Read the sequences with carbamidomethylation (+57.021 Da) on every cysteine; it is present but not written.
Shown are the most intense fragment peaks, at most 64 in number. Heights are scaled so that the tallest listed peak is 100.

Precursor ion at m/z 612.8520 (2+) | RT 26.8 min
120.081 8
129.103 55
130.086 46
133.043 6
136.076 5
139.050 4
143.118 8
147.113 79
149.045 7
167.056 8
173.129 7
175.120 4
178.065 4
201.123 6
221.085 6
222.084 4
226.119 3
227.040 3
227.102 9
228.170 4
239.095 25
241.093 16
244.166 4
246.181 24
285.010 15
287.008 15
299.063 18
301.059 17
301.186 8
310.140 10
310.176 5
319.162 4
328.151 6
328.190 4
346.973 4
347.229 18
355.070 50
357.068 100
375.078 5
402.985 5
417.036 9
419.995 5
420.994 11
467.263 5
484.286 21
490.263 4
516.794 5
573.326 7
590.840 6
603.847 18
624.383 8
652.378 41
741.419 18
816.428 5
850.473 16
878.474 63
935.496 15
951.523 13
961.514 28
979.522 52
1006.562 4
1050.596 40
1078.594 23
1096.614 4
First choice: (+27.99)-VSIRPAPETVK
ID confidence: 0.90
Also possible: -
PTMs: formylation on the N-terminus | Mass error: +1.7 ppm | Share of listed intensity explained: 60% | Protein match: Complement C3 (C3, Q2UVX4) | Location: 1364-1374 | Taxon: Bos taurus | Measured neutral mass: 1223.689 Da
Fragment assignments: 147.113 (y1), 246.181 (y2), 347.229 (y3), 573.326 (y5), 741.419 (y7), 328.190 (b3), 484.286 (b4), 652.378 (b6), 878.474 (b8), 979.522 (b9), 490.263 (b9++), 1078.594 (b10), 129.103 (y1-H2O), 130.086 (y1-NH3), 228.170 (y2-H2O), 310.176 (b3-H2O), 467.263 (b4-NH3), 961.514 (b9-H2O), 624.383 (a6), 850.473 (a8), 951.523 (a9), 1050.596 (a10), 603.847 (parent-H2O++), 173.129 (SI-CO internal), 201.123 (SI internal), 227.102 (PE internal), 310.140 (PET-H2O internal), 328.151 (PET internal)

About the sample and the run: Species sampled: Megalocytivirus sp. The proteins had been digested by trypsin. Data were collected with HCD fragmentation on Q Exactive HF.